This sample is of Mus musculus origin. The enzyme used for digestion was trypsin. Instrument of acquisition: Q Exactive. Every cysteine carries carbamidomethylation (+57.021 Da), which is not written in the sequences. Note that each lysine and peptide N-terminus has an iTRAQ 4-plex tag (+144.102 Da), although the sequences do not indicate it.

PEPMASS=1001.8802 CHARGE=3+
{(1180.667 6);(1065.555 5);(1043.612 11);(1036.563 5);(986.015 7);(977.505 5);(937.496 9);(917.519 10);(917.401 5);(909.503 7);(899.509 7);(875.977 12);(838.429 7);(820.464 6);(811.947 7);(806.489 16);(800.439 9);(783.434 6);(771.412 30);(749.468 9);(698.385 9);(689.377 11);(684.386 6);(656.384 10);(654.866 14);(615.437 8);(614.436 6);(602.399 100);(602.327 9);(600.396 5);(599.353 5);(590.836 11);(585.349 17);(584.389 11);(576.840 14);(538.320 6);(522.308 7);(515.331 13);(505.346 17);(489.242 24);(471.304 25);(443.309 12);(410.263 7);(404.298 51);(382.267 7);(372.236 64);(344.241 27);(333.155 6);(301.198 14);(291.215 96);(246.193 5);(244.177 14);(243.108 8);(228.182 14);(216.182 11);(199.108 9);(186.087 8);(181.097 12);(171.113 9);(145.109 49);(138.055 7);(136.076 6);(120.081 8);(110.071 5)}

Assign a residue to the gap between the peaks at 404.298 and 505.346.
It works out to 101.048, which fits threonine (T) (residue mass 101.048).

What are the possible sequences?
  VGAVNADKHQSLGGQYGVQGFPTIK	0.99

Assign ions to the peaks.
291.215 is y1, 404.298 is y2, 505.346 is y3, 602.399 is y4, 749.468 is y5, 806.489 is y6, 244.177 is b1, 301.198 is b2, 372.236 is b3, 471.304 is b4, 585.349 is b5, 656.384 is b6, 771.412 is b7, 1043.612 is b8, 522.308 is b8++, 1180.667 is b9, 590.836 is b9++, 654.866 is b10++, 698.385 is b11++, 783.434 is b13++, 811.947 is b14++, 875.977 is b15++, 986.015 is b17++, 584.389 is y4-H2O, 917.519 is y7-NH3, 689.377 is b11-H2O++, 977.505 is b17-NH3++, 216.182 is a1, 344.241 is a3, 443.309 is a4, 171.113 is int(AV), 181.097 is int(PT-H2O), 186.087 is int(NA), 199.108 is int(PT), 243.108 is int(GGQ), 333.155 is int(QGF), 382.267 is int(KH-CO), 410.263 is int(KH), 538.320 is int(KHQ), 110.071 is imm. H, 120.081 is imm. F, 136.076 is imm. Y, 145.109 is intact tag